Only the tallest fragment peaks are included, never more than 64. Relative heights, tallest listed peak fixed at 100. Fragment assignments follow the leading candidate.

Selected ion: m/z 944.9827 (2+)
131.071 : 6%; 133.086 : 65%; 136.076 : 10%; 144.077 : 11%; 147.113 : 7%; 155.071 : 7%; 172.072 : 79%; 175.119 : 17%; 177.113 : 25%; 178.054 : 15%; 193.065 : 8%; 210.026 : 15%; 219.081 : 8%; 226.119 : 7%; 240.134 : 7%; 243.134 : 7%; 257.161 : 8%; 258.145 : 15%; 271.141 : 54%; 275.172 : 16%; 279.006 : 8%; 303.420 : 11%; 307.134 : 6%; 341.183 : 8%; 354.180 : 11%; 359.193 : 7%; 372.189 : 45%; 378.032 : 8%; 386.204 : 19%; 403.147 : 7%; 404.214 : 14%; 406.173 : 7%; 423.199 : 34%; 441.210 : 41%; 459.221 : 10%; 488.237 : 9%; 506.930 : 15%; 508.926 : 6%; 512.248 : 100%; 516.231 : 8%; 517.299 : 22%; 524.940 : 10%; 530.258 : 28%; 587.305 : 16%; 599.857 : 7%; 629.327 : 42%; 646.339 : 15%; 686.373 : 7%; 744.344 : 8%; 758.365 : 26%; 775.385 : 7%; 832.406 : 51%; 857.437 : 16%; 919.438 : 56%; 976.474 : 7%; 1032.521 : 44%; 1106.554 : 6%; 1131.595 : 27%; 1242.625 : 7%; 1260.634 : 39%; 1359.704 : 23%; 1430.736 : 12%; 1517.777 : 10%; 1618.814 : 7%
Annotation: {"512.25": "b5-H2O", "172.07": "b1", "919.44": "y8", "271.14": "b2", "832.41": "y7", "372.19": "b3", "1032.52": "y9", "629.33": "b6", "441.21": "b4-H2O", "1260.63": "y11", "530.26": "b5", "1131.60": "y10", "758.37": "b7", "1359.70": "y12", "517.30": "y4", "386.20": "y3-H2O", "275.17": "y2", "857.44": "b8", "258.15": "y2-NH3", "646.34": "y5", "404.21": "y3", "1430.74": "y13", "144.08": "a1", "354.18": "b3-H2O", "1517.78": "y14", "459.22": "b4", "257.16": "y2-H2O", "147.11": "y1", "359.19": "int. VTSA", "1618.81": "y15", "403.15": "int. SGEE", "775.39": "y6", "243.13": "int. EL", "1242.63": "y11-H2O"}
Ranking: {"(carb)-QVTSAVEVISGEELEQK": "very likely, 90%"}
PTMs: carbamylation on the N-terminus | Formula: C79H133N21O32 | Intensity explained: 70% | Measured neutral mass: 1887.951 Da | Order not shown by the fragments: none

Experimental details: Sample source (organism): Candidatus Nitrospira inopinata. The enzyme used for digestion was trypsin. The instrument in this experiment was Q Exactive HF; ions were fragmented by HCD.